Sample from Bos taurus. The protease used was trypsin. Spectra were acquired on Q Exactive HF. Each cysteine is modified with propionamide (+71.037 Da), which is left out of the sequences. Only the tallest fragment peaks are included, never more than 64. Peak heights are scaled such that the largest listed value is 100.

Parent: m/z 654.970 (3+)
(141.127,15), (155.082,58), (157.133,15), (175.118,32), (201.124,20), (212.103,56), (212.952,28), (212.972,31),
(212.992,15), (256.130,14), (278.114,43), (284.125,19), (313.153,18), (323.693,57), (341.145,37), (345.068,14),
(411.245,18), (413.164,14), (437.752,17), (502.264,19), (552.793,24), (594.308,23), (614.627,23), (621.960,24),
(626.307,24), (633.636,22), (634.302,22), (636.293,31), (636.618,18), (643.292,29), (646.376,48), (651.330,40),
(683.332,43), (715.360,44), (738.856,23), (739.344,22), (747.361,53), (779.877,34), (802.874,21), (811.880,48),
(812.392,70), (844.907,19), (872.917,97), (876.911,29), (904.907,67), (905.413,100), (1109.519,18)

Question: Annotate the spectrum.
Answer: y1 175.118, y5 646.376, y5^2 323.693, y7^2 437.752, y8^2 502.264, y9^2 552.793, y10^2 626.307, y11^2 683.332, y12^2 747.361, y13^2 811.880, y15^2 904.907, b2 155.082, b3 212.103, b4 341.145, y3-NH3 411.245, y10-CH4SO^2 594.308, y11-CH4SO^2 651.330, y12-CH4SO^2 715.360, y13-CH4SO^2 779.877, y13-H2O^2 802.874, y15-CH4SO^2 872.917, parent-CH4SO^3 633.636, internal-PGE 284.125, internal-PGEE 413.164, y15^2 13C 905.413

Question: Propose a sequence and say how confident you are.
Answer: GPGEEQNM[Oxidation]TEIDAFPRR (confidence 0.99)